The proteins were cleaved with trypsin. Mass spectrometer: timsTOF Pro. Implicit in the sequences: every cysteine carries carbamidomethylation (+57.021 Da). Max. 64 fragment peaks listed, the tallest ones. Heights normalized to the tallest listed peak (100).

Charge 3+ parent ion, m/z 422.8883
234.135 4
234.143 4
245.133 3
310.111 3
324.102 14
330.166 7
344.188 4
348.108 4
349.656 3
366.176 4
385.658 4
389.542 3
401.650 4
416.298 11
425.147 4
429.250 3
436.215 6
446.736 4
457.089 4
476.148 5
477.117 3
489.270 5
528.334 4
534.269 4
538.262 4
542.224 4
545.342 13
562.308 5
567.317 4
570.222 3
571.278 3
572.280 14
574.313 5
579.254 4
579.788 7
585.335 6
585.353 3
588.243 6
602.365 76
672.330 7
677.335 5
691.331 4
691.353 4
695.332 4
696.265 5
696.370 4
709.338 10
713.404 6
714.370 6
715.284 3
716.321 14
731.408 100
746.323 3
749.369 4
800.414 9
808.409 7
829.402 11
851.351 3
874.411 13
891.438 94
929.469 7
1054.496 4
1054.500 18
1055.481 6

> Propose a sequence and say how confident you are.
LVYCEGELKR
Certainty: very high

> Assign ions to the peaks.
* 324.10 = int. YC
* 416.30 = y3
* 476.15 = int. CEGE
* 538.26 = b9-NH3++
* 545.34 = y4
* 585.34 = y5-NH3
* 602.37 = y5
* 713.40 = y6-H2O
* 714.37 = y6-NH3
* 731.41 = y6
* 851.35 = b7
* 874.41 = y7-NH3
* 891.44 = y7
* 1054.50 = y8

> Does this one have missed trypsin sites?
It contains 1, located after K9.

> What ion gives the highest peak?
What appears at m/z 731.408 is y6, namely the last 6 residues (EGELKR), charge 1+.

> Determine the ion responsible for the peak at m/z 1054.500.
What appears at m/z 1054.500 is y8, namely the last 8 residues (YCEGELKR), charge 1+.